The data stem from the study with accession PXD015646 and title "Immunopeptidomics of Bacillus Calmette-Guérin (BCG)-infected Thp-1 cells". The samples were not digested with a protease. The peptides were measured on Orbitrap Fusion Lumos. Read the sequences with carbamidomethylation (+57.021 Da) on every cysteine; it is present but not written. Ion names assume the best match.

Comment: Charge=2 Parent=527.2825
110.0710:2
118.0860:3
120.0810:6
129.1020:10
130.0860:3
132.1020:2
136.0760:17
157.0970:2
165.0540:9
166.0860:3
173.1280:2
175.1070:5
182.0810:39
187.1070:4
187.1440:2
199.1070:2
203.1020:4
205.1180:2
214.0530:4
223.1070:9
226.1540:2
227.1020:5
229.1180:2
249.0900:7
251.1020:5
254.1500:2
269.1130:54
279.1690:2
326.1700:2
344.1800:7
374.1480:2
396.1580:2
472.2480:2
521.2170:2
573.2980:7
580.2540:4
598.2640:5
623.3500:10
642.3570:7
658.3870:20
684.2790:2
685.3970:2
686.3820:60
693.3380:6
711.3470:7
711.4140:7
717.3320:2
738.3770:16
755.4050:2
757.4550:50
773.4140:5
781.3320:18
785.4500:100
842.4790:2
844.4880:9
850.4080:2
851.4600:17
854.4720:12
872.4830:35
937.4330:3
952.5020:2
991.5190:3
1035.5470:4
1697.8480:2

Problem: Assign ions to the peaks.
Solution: 182.0810 (y1 +Y), 269.1130 (y2 +S), 472.2480 (b4), 573.2980 (b5 +T), 686.3820 (b6 +L), 785.4500 (b7 +V), 872.4830 (b8 +S), 251.1020 (y2-H2O), 854.4720 (b8-H2O), 173.1280 (a2), 658.3870 (a6), 757.4550 (a7), 844.4880 (a8), 187.1070 (internal VS), 136.0760 (Y immonium)

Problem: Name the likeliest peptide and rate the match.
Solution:
1. SLRDTLVSY	high, 99%

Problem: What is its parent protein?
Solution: E3 ubiquitin-protein ligase RNF213 (RNF213, Q63HN8, Homo sapiens), residues 5157 to 5165.

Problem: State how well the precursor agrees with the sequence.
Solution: The mass error is +0.2 ppm, as the calculated m/z is 527.2824.

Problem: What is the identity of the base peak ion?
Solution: m/z 785.4500 is due to b7, that is, the first 7 residues (SLRDTLV), charge 1+.

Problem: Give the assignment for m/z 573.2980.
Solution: It is b5 at m/z 573.2980: the first 5 residues (SLRDT), charge 1+.